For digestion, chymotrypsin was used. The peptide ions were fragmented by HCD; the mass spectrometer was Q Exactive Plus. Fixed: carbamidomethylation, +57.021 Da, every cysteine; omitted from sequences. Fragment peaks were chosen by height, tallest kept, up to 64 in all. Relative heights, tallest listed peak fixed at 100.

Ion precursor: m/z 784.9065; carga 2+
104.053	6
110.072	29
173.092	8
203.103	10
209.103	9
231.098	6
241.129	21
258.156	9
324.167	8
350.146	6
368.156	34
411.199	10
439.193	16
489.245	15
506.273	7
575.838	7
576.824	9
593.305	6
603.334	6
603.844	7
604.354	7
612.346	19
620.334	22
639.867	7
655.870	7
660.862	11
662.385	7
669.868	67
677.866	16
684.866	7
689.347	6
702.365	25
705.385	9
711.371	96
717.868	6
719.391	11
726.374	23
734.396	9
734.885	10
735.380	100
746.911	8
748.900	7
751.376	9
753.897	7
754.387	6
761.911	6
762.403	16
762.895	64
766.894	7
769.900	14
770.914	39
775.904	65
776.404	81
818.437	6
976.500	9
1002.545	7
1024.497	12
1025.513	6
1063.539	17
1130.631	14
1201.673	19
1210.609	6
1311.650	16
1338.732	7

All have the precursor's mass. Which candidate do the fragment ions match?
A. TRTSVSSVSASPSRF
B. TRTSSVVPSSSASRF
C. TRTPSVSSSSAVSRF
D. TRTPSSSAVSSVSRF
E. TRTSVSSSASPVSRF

Option A: TRTSVSSVSASPSRF. Matched b and y ions per candidate: 11 for A, 4 for B, 4 for C, 4 for D and 5 for E.

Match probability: 99%
Annotation:
- b2-NH3, 241.129
- b2, 258.156
- y4-NH3, 489.245
- y4, 506.273
- y5, 593.305
- b14++, 702.365
- y7, 751.376
- precursor-H2O++, 775.904
- precursor-H2O++ iso1, 776.404
- b8, 818.437
- b10, 976.500
- y10, 1024.497
- b11, 1063.539
- y12, 1210.609
- y13, 1311.650